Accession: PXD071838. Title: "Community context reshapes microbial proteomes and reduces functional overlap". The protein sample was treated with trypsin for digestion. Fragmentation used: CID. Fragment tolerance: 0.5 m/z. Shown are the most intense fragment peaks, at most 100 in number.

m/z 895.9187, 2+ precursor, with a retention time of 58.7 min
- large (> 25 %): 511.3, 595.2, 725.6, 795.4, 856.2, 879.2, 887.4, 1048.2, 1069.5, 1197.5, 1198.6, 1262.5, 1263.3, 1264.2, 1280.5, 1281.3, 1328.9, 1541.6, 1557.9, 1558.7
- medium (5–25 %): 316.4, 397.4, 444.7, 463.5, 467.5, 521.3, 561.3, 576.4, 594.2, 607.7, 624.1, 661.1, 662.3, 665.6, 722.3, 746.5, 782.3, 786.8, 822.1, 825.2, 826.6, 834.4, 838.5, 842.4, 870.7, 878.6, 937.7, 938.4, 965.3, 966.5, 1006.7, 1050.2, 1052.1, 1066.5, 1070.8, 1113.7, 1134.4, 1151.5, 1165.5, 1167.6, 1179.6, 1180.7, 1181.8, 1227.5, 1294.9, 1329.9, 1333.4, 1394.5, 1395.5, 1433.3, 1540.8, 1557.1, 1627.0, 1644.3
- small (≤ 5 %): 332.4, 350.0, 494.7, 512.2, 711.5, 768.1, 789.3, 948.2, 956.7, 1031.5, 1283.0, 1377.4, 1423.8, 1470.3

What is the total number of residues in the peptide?
Number of residues: 15.

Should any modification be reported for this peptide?
The answer is no.

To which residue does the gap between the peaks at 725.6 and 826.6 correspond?
The spacing comes out at 101.0. That corresponds to threonine (T), residue mass 101.0.

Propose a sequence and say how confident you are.
DSFLMQNETTINYSK
Confidence in the match: 0.99

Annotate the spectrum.
332.4 (b3-H2O); 397.4 (y3); 463.5 (b4); 511.3 (y4); 512.2 (y4+i); 576.4 (b5-H2O); 594.2 (b5); 722.3 (b6); 725.6 (y6); 826.6 (y7); 838.5 (y14²⁺); 887.4 (precursor-H2O²⁺); 965.3 (b8); 1066.5 (b9); 1069.5 (y9); 1167.6 (b10); 1197.5 (y10); 1280.5 (b11); 1281.3 (b11+i); 1328.9 (y11); 1329.9 (y11+i); 1423.8 (y12-H2O); 1540.8 (b13-NH3); 1557.9 (b13); 1627.0 (b14-H2O)

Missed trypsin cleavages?
No missed sites.

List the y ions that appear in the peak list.
y3, y4, y6, y7, y9, y10, y11 and y14.